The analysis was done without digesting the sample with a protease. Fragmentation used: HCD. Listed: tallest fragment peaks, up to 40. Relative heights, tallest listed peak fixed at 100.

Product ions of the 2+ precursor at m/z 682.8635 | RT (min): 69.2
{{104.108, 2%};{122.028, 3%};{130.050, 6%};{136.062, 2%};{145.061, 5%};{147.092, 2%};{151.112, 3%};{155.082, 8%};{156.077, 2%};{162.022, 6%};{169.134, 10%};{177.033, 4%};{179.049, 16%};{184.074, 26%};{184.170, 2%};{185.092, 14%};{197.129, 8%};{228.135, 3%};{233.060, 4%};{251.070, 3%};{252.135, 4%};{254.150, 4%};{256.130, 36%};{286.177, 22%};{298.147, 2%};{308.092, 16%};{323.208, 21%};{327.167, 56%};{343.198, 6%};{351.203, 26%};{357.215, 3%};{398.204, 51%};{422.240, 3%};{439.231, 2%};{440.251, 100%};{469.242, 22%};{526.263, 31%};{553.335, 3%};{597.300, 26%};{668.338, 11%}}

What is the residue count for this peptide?
Length: 17 residues.

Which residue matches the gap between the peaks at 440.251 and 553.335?
The match is leucine or isoleucine (L/I): gap 113.084, residue mass 113.084.

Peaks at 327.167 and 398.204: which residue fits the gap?
The residue mass of alanine (A) is 71.037, which matches the gap of 71.037.

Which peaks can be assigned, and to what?
286.177 -> y3 +PVA | 343.198 -> y4 +G | 440.251 -> y5 +P | 553.335 -> y6 +L | 185.092 -> b2 +(+42.01)-AA | 256.130 -> b3 +A | 327.167 -> b4 +A | 398.204 -> b5 +A | 469.242 -> b6 +A | 526.263 -> b7 +G | 597.300 -> b8 +A | 668.338 -> b9 +A | 228.135 -> a3 | 145.061 -> internal-SG | 155.082 -> internal-PG | 169.134 -> internal-PV-CO | 197.129 -> internal-PV | 252.135 -> internal-PGP | 254.150 -> internal-GPV | 351.203 -> internal-PGPV

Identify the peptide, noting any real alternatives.
#1 (+42.01)-AAAAAAGAASGLPGPVA, 0.99

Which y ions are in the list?
y3, y4, y5 and y6.

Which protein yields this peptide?
Importin-9 (Ipo9, Q91YE6), residues 2 to 18.